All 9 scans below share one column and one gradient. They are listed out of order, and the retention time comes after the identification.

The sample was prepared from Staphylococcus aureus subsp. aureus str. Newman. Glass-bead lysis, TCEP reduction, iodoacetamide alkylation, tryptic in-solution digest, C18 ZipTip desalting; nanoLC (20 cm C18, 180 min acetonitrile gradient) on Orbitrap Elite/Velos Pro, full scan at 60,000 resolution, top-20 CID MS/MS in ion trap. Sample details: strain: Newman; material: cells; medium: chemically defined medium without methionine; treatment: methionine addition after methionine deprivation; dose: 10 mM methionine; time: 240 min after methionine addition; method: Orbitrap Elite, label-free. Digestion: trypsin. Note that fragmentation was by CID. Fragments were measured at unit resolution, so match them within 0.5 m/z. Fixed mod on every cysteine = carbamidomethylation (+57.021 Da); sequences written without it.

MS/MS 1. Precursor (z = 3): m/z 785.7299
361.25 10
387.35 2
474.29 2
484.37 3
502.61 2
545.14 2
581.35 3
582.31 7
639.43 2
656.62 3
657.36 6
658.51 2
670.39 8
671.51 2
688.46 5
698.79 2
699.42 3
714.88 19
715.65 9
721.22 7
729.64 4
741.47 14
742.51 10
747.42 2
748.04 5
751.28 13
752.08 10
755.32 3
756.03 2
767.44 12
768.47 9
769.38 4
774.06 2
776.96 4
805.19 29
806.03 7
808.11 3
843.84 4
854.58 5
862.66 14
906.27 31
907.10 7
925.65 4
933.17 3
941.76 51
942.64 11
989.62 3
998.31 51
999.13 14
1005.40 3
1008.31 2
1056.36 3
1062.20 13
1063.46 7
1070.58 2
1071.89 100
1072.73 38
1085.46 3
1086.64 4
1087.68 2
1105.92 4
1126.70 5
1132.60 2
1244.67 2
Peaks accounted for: y4 484.37 | y5 670.39 | y6 741.47 | y7 854.58 | y8 925.65 | y14^2 805.19 | y15^2 862.66 | y16^2 906.27 | y17^2 941.76 | y18^2 998.31 | y19^2 1071.89 | y19^3 714.88 | b3 361.25 | b4 474.29 | b7 747.42 | b11 1244.67 | b14^2 751.28 | b15^2 808.11 | y5 M+1 671.51
Best candidate: NVFLASDPDREGEAIAWHLSK
Confidence: 0.99
Alternative assignments: none found
Eluted at 92.1 min

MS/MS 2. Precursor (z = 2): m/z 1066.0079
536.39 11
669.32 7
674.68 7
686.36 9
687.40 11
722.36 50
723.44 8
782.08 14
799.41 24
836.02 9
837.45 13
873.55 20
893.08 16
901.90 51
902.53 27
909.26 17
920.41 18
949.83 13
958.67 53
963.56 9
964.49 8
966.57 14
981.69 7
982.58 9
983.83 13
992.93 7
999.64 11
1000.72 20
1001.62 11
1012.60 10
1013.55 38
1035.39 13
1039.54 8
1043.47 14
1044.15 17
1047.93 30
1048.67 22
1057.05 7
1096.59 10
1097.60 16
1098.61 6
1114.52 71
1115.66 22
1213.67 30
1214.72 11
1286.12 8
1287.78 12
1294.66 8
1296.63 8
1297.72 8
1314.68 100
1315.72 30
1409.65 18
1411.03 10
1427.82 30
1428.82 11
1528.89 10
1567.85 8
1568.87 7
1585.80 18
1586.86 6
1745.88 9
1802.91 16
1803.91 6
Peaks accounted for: y4 536.39 | y6 722.36 | y7 837.45 | y9 1114.52 | y10 1213.67 | y11 1314.68 | y12 1427.82 | y13 1528.89 | y14 1585.80 | y15 1745.88 | y15^2 873.55 | y16 1802.91 | y16^2 901.90 | y17^2 958.67 | b12 1294.66 | b13 1409.65 | b18^2 992.93 | y8-H2O 982.58 | y9-H2O 1096.59 | y9-NH3 1097.60 | y11-H2O 1296.63 | y14-H2O 1567.85 | y16-H2O^2 893.08 | b7-H2O 686.36 | b7-NH3 687.40 | b8-H2O 799.41 | precursor-H2O^2 1057.05 | y6 M+1 723.44 | y9-NH3 M+1 1098.61 | y9 M+1 1115.66 | y10 M+1 1214.72 | y11 M+1 1315.72 | y12 M+1 1428.82 | y14 M+1 1586.86 | y16 M+1 1803.91
Best candidate: TNIGCGTITVNYDGENKFK
Confidence: 0.99
Alternative assignments: none found
Eluted at 65.2 min

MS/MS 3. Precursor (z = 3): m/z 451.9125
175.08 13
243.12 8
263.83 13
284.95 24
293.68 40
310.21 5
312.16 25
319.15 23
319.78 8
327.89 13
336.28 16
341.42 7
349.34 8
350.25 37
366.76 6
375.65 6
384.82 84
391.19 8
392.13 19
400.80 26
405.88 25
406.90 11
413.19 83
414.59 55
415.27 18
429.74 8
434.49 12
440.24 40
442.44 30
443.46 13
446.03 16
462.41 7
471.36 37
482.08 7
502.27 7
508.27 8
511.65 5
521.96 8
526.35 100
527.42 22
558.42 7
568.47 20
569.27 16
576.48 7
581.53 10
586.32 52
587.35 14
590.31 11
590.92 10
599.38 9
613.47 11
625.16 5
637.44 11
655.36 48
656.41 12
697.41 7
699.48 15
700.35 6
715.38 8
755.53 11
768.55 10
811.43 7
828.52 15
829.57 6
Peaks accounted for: y1 175.08 | y2 312.16 | y3 413.19 | y4 526.35 | y4^2 263.83 | y5 655.36 | y6 768.55 | y6^2 384.82 | y7^2 442.44 | y10^2 613.47 | b5 586.32 | b5^2 293.68 | b6 699.48 | b6^2 350.25 | b7 828.52 | b7^2 414.59 | b9^2 521.96 | b10^2 590.31 | y4-H2O 508.27 | b7-NH3 811.43 | b7-H2O^2 405.88 | b8-H2O^2 462.41 | b10-H2O^2 581.53 | b4 or b8^2 471.36 | precursor-H2O^3 446.03 | y4 M+1 527.42 | b5 M+1 587.35 | y5 M+1 656.41 | b6 M+1 700.35 | b7 M+1 829.57
Best candidate: KRGEDIELTHR
Confidence: 0.99
Alternative assignments: none found
Eluted at 12.1 min

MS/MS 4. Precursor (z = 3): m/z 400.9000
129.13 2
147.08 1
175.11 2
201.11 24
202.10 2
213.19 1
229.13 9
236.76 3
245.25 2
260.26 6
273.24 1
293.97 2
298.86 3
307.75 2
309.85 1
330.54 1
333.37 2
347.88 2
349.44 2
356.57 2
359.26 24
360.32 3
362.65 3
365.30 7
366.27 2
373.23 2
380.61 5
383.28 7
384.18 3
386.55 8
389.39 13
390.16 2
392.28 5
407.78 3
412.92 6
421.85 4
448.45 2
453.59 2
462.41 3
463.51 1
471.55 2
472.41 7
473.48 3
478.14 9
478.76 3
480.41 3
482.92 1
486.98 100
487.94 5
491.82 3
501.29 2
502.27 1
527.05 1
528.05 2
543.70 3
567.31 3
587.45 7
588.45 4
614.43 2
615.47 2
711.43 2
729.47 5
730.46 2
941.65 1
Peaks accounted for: y2 260.26 | y3 359.26 | y4 472.41 | y4^2 236.76 | y5 587.45 | y8^2 486.98 | b2 229.13 | b6 729.47 | b6^2 365.30 | b7^2 421.85 | a2 201.11 | y8-H2O^2 or y8-NH3^2 478.14 | y3 M+1 360.32 | y4 M+1 473.48 | b6 M+1 730.46
Best candidate: DLKEQDLVIK
Confidence: 0.99
Alternative assignments: none found
Eluted at 54.9 min

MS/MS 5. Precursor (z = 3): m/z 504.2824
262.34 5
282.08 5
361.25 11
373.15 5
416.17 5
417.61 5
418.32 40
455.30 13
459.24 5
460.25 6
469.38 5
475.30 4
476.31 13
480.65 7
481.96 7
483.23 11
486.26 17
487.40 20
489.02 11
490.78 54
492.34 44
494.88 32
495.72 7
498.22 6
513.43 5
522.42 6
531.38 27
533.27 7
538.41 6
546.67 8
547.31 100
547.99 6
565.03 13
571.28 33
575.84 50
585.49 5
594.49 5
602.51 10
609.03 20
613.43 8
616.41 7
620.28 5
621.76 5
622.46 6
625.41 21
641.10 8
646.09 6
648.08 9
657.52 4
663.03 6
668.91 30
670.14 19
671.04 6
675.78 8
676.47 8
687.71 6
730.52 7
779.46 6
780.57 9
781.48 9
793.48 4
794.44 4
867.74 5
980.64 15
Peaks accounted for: y2 262.34 | y3 361.25 | y4 418.32 | y5 531.38 | y6 602.51 | y8 730.52 | b9^2 455.30 | b10 980.64 | b10^2 490.78 | b11^2 547.31 | b12^2 575.84 | b13^2 625.41 | y5-H2O 513.43 | b14^2 or y14-H2O^2 668.91
Best candidate: RPDLDAIGAAIGVSR
Confidence: 0.99
Alternative assignments: none found
Eluted at 88.7 min

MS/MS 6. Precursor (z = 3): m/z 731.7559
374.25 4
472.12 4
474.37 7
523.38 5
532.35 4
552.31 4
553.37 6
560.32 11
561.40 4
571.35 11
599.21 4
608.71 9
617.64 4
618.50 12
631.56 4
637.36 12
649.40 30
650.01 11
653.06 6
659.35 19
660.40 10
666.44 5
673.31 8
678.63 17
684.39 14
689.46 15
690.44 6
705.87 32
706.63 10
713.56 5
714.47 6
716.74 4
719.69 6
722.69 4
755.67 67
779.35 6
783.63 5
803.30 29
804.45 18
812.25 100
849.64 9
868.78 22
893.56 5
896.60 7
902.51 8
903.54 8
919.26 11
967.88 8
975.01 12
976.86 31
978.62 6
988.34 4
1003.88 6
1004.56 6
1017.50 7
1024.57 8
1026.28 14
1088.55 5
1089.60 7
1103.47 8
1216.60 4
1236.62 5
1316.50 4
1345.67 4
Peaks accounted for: y4 474.37 | y11^2 649.40 | y12^2 705.87 | y13^2 755.67 | y14^2 812.25 | y15^2 868.78 | y16^2 919.26 | y17^2 976.86 | y18^2 1026.28 | b6 571.35 | b8 783.63 | b9 896.60 | b6-H2O 553.37 | b7-H2O 666.44 | b11-H2O 1089.60 | b7 or y6-H2O 684.39 | b15^2 or y14-H2O^2 803.30
Best candidate: AAVDTLIVIPNDRLLDIVDK
Confidence: 0.99
Alternative assignments: none found
Eluted at 133.9 min

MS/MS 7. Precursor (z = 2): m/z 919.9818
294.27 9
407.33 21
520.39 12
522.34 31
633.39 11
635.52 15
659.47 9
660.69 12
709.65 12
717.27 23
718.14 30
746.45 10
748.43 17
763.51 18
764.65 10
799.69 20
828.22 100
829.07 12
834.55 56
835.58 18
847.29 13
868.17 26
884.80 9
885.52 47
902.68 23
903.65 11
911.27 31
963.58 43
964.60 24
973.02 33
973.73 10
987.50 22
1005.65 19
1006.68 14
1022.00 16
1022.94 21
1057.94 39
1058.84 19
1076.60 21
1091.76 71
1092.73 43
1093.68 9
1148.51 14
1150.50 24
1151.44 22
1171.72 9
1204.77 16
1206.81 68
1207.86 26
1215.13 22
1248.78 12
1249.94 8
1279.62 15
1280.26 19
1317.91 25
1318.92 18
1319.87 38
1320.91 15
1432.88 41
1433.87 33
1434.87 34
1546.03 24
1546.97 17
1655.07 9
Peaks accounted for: y2 294.27 | y3 407.33 | y4 522.34 | y5 635.52 | y6 763.51 | y7 834.55 | y8 963.58 | y9 1091.76 | y10 1206.81 | y11 1319.87 | y11^2 660.69 | y12 1434.87 | y12^2 718.14 | y13^2 799.69 | y14 1655.07 | y14^2 828.22 | y15^2 884.80 | b5 520.39 | b6 633.39 | b7 748.43 | b9 1005.65 | b10 1076.60 | b11 1204.77 | b12 1317.91 | b13 1432.88 | b14 1546.03 | b15^2 847.29 | y6-NH3 746.45 | b9-H2O 987.50 | precursor-H2O^2 911.27 | y6 M+1 764.65 | y7 M+1 835.58 | y8 M+1 964.60 | b9 M+1 1006.68 | y9 M+1 1092.73 | y10 M+1 1207.86 | b12 M+1 1318.92 | y11 M+1 1320.91 | b13 M+1 1433.87 | b14 M+1 1546.97
Best candidate: ALGYDIDKEAQIDLFK
Confidence: 0.99
Alternative assignments: none found
Eluted at 103.9 min

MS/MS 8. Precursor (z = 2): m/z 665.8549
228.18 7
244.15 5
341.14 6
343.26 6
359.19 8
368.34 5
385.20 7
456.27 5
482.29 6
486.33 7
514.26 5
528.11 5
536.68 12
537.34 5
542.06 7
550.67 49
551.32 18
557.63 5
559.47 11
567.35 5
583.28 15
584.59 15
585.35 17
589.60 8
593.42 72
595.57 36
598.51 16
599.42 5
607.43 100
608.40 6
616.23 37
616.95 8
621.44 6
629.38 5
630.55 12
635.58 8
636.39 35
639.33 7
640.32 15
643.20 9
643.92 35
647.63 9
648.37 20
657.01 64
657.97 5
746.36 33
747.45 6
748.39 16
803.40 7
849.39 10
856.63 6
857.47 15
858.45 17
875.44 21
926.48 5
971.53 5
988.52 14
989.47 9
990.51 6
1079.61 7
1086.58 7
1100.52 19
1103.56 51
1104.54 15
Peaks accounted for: y3 368.34 | y4 482.29 | y5 583.28 | y6 746.36 | y7 875.44 | y8 988.52 | y9 1103.56 | y10^2 616.23 | b2 228.18 | b3 343.26 | b4 456.27 | b5 585.35 | b6 748.39 | b7 849.39 | b9 1100.52 | y7-H2O 857.47 | y7-NH3 858.45 | y8-NH3 971.53 | y9-NH3 1086.58 | b5-H2O 567.35 | b10^2 or y10-H2O^2 607.43 | precursor-H2O^2 657.01 | y6 M+1 747.45 | y8 M+1 989.47 | y9 M+1 1104.54
Best candidate: VKDLEYTNHLV
Confidence: 0.99
Alternative assignments: none found
Eluted at 50.6 min

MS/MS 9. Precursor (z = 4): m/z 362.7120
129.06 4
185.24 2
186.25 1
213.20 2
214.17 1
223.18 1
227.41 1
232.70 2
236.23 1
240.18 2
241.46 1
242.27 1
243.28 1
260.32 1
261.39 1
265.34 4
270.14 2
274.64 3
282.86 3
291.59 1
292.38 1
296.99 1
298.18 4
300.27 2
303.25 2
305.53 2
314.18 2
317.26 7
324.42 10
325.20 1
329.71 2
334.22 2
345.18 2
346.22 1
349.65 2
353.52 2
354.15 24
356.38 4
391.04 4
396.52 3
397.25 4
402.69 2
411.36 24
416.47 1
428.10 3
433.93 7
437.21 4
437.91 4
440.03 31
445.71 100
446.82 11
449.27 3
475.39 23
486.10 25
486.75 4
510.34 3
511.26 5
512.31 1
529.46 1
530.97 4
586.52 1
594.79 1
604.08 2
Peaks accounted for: y6^2 411.36 | y8^2 475.39 | y11^3 445.71 | b3-NH3 or y9-H2O^3 354.15
Best candidate: LKEQGAYEIIKR
Confidence: 0.99
Alternative assignments: none found
Eluted at 28.7 min